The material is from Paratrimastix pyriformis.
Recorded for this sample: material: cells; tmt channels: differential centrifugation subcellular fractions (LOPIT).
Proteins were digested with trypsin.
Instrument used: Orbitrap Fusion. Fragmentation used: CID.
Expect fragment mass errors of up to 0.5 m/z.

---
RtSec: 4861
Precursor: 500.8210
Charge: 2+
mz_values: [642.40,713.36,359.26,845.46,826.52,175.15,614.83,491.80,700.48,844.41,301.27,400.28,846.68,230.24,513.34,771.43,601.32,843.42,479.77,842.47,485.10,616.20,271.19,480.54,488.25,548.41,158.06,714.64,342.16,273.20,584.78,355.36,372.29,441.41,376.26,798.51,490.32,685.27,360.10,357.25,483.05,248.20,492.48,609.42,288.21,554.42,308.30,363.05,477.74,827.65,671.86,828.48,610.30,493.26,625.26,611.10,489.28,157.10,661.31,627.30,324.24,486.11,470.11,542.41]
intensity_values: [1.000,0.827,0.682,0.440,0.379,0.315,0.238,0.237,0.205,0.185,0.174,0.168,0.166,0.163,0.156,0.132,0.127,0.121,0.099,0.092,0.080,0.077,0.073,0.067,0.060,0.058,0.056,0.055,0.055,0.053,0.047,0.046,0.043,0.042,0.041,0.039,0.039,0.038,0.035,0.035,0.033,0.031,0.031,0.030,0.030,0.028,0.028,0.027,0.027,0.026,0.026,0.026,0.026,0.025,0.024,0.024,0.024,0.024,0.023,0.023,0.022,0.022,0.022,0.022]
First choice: [TMT6plex]-AVLEAIR, tentative or [TMT6plex]-AVIEALR, tentative
Interpreted peaks for the first candidate:
642.40: b4
713.36: b5
359.26: y3
826.52: b6
175.15: y1
491.80: parent-H2O^2
700.48: y6
301.27: b1
400.28: b2
513.34: b3
601.32: y5
271.19: y2-NH3
488.25: y4
158.06: y1-NH3
273.20: a1
372.29: a2
798.51: a6
360.10: y3 M+1
288.21: y2
827.65: b6 M+1
489.28: y4 M+1
157.10: y1-H2O